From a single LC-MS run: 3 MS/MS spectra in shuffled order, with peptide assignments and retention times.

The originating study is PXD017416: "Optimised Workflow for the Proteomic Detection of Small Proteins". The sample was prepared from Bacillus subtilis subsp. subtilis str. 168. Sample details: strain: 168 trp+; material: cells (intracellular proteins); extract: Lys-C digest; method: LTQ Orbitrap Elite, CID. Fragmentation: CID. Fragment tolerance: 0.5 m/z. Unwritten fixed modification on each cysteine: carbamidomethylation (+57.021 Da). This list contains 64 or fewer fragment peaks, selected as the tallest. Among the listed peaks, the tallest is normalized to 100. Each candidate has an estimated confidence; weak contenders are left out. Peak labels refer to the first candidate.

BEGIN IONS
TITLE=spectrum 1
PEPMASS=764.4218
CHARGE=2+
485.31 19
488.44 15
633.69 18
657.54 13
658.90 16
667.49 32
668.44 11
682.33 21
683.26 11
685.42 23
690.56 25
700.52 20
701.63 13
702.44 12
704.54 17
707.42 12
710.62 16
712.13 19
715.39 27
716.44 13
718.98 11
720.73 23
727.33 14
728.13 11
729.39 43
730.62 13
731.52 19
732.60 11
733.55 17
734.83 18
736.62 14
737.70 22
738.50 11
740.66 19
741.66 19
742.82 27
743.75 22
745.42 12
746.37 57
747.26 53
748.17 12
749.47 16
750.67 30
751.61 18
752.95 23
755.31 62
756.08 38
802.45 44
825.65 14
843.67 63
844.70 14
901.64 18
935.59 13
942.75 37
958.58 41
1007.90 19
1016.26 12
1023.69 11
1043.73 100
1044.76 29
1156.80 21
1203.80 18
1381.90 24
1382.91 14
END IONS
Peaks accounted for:
m/z 488.44: y(4)
m/z 715.39: y(6)
m/z 843.67: y(7)
m/z 942.75: y(8)
m/z 1043.73: y(9)
m/z 1156.80: y(10)
m/z 485.31: b(5)
m/z 685.42: b(7)
m/z 1381.90: b(13)
m/z 667.49: b(7)-H2O
m/z 1023.69: b(10)-NH3
m/z 755.31: parent-H2O^2+
m/z 716.44: y(6) M+1
m/z 844.70: y(7) M+1
m/z 1044.76: y(9) M+1
m/z 1382.91: b(13) M+1
ID: GGEQITVQNLEIVK (prob. 99%)
Elution time: 38.3 minutes

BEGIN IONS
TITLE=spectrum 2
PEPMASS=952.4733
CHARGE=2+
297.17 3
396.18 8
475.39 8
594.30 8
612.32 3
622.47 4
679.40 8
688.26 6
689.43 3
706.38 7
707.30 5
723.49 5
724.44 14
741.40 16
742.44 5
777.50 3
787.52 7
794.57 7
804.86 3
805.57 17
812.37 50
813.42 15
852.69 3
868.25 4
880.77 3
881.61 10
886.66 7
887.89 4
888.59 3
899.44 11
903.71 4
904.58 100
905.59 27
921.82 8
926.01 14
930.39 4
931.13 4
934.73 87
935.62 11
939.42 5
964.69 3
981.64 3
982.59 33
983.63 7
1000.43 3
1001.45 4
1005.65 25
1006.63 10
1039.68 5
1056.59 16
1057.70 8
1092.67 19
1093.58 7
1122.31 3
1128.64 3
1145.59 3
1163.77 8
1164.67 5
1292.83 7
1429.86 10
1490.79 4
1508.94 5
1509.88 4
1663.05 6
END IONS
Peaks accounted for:
m/z 475.39: y(4)
m/z 622.47: y(5)
m/z 679.40: y(6)
m/z 904.58: y(8)
m/z 1005.65: y(9)
m/z 1092.67: y(10)
m/z 1163.77: y(11)
m/z 1292.83: y(12)
m/z 1508.94: y(14)
m/z 297.17: b(3)
m/z 396.18: b(4)
m/z 612.32: b(6)
m/z 741.40: b(7)
m/z 812.37: b(8)
m/z 899.44: b(9)
m/z 1000.43: b(10)
m/z 1429.86: b(14)
m/z 886.66: y(8)-H2O
m/z 1145.59: y(11)-H2O
m/z 1490.79: y(14)-H2O
m/z 594.30: b(6)-H2O
m/z 723.49: b(7)-H2O
m/z 724.44: b(7)-NH3
m/z 794.57: b(8)-H2O
m/z 881.61: b(9)-H2O
m/z 982.59: b(10)-H2O
m/z 742.44: b(7) M+1
m/z 813.42: b(8) M+1
m/z 905.59: y(8) M+1
m/z 1006.63: y(9) M+1
m/z 1093.58: y(10) M+1
m/z 1164.67: y(11) M+1
m/z 1509.88: y(14) M+1
ID: [Delta:H(2)C(2)]-AAQVSEEASTPQGFNTLK (prob. 85%)
Elution time: 33.1 minutes

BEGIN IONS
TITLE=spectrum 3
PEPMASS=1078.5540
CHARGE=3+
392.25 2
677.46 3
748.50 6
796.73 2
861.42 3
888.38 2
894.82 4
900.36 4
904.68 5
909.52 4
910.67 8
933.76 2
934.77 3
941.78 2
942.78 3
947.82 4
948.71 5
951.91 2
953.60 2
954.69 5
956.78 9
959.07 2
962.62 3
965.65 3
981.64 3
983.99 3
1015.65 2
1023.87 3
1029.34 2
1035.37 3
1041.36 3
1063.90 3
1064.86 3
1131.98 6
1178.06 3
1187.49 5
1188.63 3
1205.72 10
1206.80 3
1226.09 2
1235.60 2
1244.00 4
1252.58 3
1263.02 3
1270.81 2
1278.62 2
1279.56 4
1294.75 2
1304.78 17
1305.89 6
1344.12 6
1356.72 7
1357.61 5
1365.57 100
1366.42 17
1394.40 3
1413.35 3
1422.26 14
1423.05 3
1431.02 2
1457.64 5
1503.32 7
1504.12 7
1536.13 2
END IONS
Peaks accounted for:
m/z 677.46: y(7)
m/z 748.50: y(8)
m/z 861.42: y(9)
m/z 962.62: y(10)
m/z 1205.72: y(12)
m/z 1304.78: y(13)
m/z 894.82: y(17)^2+
m/z 959.07: y(18)^2+
m/z 1023.87: y(19)^2+
m/z 1365.57: y(25)^2+
m/z 910.67: y(25)^3+
m/z 1503.32: y(27)^2+
m/z 965.65: b(16)^2+
m/z 956.78: b(16)-H2O^2+
m/z 1206.80: y(12) M+1
m/z 1305.89: y(13) M+1
ID: EVYLPEQLSEEELRTIVNETIAEVGASSK (prob. 99%)
Elution time: 68.9 minutes